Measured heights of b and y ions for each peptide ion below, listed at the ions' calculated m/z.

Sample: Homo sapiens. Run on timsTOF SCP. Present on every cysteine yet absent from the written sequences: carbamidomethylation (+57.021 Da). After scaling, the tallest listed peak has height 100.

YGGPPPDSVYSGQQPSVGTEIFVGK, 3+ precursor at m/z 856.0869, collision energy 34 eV
<pre>
278.1135(27) b3
303.2027(25) y3
375.1663(40) b4
450.2711(27) y4
472.2191(32) b5
475.2713(39) y9++
518.7873(46) y10++
563.3552(51) y5
567.3137(100) y11++
569.2719(42) b6
631.3430(24) y12++
684.2988(34) b7
692.3978(29) y6
695.3723(33) y13++
723.8830(35) y14++
767.3990(95) y15++
771.3308(33) b8
793.4454(35) y7
848.9307(48) y16++
850.4669(29) y8
870.3992(25) b9
898.4649(45) y17++
941.9809(46) y18++
949.5353(35) y9
1033.4625(29) b10
1036.5674(17) y10
1048.0208(17) y20++
1096.5471(36) y21++
1120.4945(28) b11
1133.6201(35) y11
1261.6787(15) y12
1305.5746(28) b13
1433.6332(28) b14
</pre>

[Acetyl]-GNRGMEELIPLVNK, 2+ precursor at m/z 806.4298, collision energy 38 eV
<pre>
261.1557(62) y2
360.2242(100) y3
558.2453(65) b5
570.3610(69) y5
687.2879(89) b6
816.3305(89) b7
1042.4987(40) b9
1252.6354(36) b11
</pre>

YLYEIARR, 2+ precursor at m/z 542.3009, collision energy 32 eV
<pre>
277.1547(9) b2
331.2201(12) y2
402.2572(43) y3
440.2180(27) b3
515.3412(83) y4
569.2606(35) b4
644.3839(25) y5
682.3447(5) b5
753.3818(5) b6
807.4471(100) y6
909.4829(53) b7
920.5312(19) y7
</pre>

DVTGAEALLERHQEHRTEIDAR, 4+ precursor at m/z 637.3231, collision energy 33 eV
<pre>
215.1026(66) b2
246.1561(69) y2
316.1503(52) b3
444.2089(51) b5
474.2671(40) y4
499.2623(73) y8++
563.7836(100) y9++
573.2515(49) b6
603.3097(68) y5
627.8129(67) y10++
696.3423(61) y11++
704.3574(54) y6
774.3929(91) y12++
838.9142(15) y13++
</pre>

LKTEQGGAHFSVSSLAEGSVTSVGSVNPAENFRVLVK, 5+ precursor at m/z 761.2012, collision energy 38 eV
<pre>
578.7909(100) b11++
586.8430(71) y10++
628.3251(86) b12++
643.8644(43) y11++
714.3781(32) b7
715.3572(83) b14++
736.9146(79) y13++
765.4254(73) y14++
771.8992(75) b15++
785.4152(43) b8
807.4177(86) b16++
858.4756(45) y16++
900.4498(52) b18++
908.9995(49) y17++
943.9658(55) b19++
1172.6786(18) y10
1542.7911(42) b15
</pre>